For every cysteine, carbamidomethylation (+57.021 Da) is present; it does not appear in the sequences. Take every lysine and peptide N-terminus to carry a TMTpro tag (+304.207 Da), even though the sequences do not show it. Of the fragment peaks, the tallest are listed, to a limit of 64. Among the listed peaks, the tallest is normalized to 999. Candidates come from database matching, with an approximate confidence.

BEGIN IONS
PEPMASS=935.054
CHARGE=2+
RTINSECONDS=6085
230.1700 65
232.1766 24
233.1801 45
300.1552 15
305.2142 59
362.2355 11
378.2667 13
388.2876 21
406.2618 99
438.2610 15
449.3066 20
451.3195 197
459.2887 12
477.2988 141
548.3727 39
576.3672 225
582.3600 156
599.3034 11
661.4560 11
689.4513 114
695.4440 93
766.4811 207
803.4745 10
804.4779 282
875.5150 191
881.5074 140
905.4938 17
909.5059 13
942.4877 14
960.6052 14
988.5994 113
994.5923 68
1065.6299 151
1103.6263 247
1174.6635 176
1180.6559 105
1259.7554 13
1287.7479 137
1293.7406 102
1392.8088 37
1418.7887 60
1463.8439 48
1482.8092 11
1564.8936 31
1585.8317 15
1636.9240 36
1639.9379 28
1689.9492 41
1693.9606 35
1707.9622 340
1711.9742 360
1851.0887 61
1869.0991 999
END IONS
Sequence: TAVLDAIDALMK
Chance of being right: 99%
PTMs: only the fixed ones; Calculated monoisotopic mass: 1868.0938 Da; Share of listed intensity explained: 78%; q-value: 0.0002; Protein match: Ran GTPase-activating protein 1 (Rangap1, A0A0G2K5R3); Position in protein: 535-546; Species: Rattus norvegicus; Measured neutral mass: 1868.093 Da; Stretches of unproven order: none
Fragment annotation: 300.1552: int. LDA; 305.2142: intact tag; 378.2667: a1; 406.2618: b1; 449.3066: a2; 451.3195: y1; 459.2887: b2-H2O; 477.2988: b2; 548.3727: a3; 576.3672: b3; 582.3600: y2; 661.4560: a4; 689.4513: b4; 695.4440: y3; 766.4811: y4; 804.4779: b5; 875.5150: b6; 881.5074: y5; 960.6052: a7; 988.5994: b7; 994.5923: y6; 1065.6299: y7; 1103.6263: b8; 1174.6635: b9; 1180.6559: y8; 1259.7554: a10; 1287.7479: b10; 1293.7406: y9; 1392.8088: y10; 1418.7887: b11; 1463.8439: y11; 1869.0991: prec

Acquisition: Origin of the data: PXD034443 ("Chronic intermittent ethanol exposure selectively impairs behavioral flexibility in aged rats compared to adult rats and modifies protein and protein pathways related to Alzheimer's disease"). Sampled organism(s): Rattus norvegicus. Conditions of this sample: material: hippocampus; time: aged (70 weeks old at start); tmt mix: ethanol gavage and water gavage rats; fraction: 14. Digest: trypsin. The instrument used was Q Exactive HF.